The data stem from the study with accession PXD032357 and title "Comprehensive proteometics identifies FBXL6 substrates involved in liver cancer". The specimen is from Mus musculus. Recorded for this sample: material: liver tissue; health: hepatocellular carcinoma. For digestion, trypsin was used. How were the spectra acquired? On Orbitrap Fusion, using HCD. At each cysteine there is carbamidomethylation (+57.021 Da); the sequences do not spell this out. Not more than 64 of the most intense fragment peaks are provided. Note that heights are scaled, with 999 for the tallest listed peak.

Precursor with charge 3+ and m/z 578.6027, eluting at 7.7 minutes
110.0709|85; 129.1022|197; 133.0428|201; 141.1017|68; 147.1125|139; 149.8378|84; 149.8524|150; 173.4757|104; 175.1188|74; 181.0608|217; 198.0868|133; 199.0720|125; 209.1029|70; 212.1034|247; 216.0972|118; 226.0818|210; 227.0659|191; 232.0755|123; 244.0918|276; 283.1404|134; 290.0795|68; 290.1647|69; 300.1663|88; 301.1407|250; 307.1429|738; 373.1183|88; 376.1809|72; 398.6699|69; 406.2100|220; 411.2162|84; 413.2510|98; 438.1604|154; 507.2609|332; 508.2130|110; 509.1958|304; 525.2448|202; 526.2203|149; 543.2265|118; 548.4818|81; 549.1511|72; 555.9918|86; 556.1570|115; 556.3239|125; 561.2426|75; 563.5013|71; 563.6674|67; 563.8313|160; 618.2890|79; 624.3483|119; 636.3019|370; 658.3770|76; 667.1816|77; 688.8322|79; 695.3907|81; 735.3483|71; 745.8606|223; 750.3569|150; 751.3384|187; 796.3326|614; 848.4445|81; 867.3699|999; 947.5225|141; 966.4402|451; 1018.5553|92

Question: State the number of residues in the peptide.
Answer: The peptide is 14 residues long.

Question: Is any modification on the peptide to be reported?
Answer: Yes. Modification(s): a diglycine remnant of ubiquitin on K6.

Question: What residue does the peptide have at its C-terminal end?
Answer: Lysine (K).

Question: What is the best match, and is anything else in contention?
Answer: QDPNAK[GG]VACETVCK (prob. 99%)

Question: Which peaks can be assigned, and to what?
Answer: {"y1-H2O": 129.10, "imm C(cam)": 133.04, "y1": 147.11, "int(PN)": 212.10, "a2": 216.10, "b2-H2O": 226.08, "b2-NH3": 227.07, "int(AC)": 232.08, "b2": 244.09, "int(PNA)": 283.14, "int(CE)": 290.08, "y2": 307.14, "y6++": 398.67, "y3": 406.21, "int(AK[GG]V)": 413.25, "b4-NH3": 438.16, "y4": 507.26, "b5-H2O": 508.21, "b5-NH3": 509.20, "b5": 526.22, "y5-H2O": 618.29, "int(PNAK[GG]V)": 624.35, "y5": 636.30, "y12++": 745.86, "b6-H2O": 750.36, "b6-NH3": 751.34, "y6": 796.33, "y7": 867.37, "y8": 966.44}

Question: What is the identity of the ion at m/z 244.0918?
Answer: What appears at m/z 244.0918 is b2, namely the first 2 residues (QD), charge 1+.

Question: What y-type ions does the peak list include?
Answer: y1, y2, y3, y4, y5, y6, y7, y8 and y12.